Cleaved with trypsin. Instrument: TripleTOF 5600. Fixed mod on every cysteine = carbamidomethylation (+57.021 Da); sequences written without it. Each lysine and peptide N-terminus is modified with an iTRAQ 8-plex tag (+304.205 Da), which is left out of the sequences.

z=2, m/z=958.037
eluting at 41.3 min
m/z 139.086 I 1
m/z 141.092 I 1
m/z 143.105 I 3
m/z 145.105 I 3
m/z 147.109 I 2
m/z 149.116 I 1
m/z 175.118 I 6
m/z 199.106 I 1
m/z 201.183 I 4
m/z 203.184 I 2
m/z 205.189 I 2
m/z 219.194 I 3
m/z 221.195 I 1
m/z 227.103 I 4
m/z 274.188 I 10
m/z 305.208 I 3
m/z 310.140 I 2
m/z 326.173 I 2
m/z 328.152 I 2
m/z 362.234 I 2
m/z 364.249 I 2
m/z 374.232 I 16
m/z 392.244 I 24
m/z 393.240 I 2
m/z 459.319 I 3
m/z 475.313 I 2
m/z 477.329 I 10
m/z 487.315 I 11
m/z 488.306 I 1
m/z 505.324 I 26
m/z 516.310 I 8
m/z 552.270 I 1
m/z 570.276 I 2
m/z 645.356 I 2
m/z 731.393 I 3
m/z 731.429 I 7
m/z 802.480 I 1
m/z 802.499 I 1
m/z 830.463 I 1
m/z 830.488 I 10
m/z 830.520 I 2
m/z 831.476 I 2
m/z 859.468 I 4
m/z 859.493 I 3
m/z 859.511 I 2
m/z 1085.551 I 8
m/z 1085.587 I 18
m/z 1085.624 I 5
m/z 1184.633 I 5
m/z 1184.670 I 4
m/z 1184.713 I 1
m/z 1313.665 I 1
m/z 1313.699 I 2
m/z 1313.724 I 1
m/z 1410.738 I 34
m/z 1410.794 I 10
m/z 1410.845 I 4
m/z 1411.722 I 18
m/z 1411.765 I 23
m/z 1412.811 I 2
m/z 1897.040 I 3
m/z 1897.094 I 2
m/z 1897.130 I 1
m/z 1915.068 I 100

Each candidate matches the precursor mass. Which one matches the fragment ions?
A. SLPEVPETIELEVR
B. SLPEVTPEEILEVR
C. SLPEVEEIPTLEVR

Best fit: A

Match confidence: 0.99
Marked peaks:
175.118,y1
274.188,y2
310.140,internal PET-H2O
326.173,internal PEV
328.152,internal PET
364.249,a1
392.244,b1
477.329,a2
487.315,b2-H2O
505.324,b2
516.310,y4
552.270,internal PEVPE
570.276,internal PETIE
645.356,y5
731.429,b4
802.499,a5
830.488,b5
859.493,y7
1085.587,y9
1184.670,y10
1313.699,y11
1410.738,y12
1915.068,precursor